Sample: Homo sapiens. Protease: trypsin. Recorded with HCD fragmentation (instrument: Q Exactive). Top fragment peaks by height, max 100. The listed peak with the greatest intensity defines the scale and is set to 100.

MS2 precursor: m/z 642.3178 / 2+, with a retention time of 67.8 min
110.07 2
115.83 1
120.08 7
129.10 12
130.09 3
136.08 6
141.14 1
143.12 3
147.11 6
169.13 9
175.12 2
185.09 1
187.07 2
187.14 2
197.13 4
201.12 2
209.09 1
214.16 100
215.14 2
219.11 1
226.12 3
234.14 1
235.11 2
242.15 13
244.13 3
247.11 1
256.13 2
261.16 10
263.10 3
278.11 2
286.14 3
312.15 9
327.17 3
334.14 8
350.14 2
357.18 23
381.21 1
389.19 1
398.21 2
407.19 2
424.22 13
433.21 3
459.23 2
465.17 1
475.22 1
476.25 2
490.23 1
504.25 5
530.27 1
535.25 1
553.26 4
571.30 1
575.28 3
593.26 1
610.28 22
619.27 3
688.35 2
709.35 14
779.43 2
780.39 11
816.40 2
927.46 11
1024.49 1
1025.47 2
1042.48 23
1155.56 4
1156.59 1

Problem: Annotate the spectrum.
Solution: 147.11 is y1, 261.16 is y2, 424.22 is y3, 553.26 is y4, 610.28 is y5, 709.35 is y6, 780.39 is y7, 927.46 is y8, 1042.48 is y9, 1155.56 is y10, 242.15 is b2, 357.18 is b3, 504.25 is b4, 575.28 is b5, 129.10 is y1-H2O, 130.09 is y1-NH3, 244.13 is y2-NH3, 407.19 is y3-NH3, 535.25 is y4-H2O, 593.26 is y5-NH3, 214.16 is a2, 476.25 is a4, 187.07 is internal GE, 219.11 is internal FA, 235.11 is internal DF-CO, 263.10 is internal DF, 278.11 is internal YN, 286.14 is internal VGE, 334.14 is internal DFA, 350.14 is internal GEY, 433.21 is internal DFAV, 120.08 is Imm-F, 136.08 is Imm-Y

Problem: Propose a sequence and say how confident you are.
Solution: (cam)-ALDFAVGEYNK
P(correct): 85%

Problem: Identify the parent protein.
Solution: Cystatin-C (CST3, P01034), residues 52 to 62.

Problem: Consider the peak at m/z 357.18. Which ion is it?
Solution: The ion observed at m/z 357.18 is b3. It represents the first 3 residues (ALD), charge 1+.

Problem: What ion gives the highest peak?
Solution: m/z 214.16, ion a2, the first 2 residues (AL), charge 1+, minus CO.

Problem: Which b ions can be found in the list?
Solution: b2, b3, b4 and b5.